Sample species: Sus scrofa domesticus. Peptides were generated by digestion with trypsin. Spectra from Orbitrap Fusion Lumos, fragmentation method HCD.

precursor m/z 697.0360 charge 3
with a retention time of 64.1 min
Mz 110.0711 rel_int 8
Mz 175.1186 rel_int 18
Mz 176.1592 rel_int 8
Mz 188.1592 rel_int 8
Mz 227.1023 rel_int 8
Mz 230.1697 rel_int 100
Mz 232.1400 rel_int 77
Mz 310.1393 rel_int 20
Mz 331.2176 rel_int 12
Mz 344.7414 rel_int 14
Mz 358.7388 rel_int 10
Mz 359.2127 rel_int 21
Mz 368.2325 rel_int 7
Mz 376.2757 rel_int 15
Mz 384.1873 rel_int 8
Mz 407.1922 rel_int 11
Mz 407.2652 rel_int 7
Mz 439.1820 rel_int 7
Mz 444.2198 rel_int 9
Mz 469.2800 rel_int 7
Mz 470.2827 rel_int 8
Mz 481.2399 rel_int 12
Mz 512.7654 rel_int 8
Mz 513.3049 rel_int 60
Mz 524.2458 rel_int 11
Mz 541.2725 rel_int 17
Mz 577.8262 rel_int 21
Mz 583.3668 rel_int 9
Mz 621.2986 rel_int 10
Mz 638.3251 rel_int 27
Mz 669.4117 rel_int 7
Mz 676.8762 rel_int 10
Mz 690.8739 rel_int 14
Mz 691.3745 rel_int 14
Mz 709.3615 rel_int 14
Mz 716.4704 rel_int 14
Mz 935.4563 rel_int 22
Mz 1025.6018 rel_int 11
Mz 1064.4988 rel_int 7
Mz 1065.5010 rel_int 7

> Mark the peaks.
175.1186 = y1 | 227.1023 = internal-EP | 230.1697 = whole tag | 232.1400 = y2 | 310.1393 = internal-PPD | 331.2176 = a1 | 358.7388 = b2^2 | 359.2127 = b1 | 407.1922 = internal-PPPD | 407.2652 = b3^2 | 439.1820 = internal-PPDE | 444.2198 = y4 | 513.3049 = b5^2 | 524.2458 = y5-NH3 | 541.2725 = y5 | 577.8262 = b6^2 | 621.2986 = y6-NH3 | 638.3251 = y6 | 690.8739 = b8^2 | 691.3745 = b8^2 iso1 | 709.3615 = y7 | 716.4704 = b2 | 935.4563 = y9 | 1025.6018 = b5 | 1064.4988 = y10 | 1065.5010 = y10 iso1

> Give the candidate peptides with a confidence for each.
1. [+229.1629]-EK[+229.1629]PPDEPEAPPPDGR - 99%

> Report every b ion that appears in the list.
b1, b2, b3, b5, b6 and b8.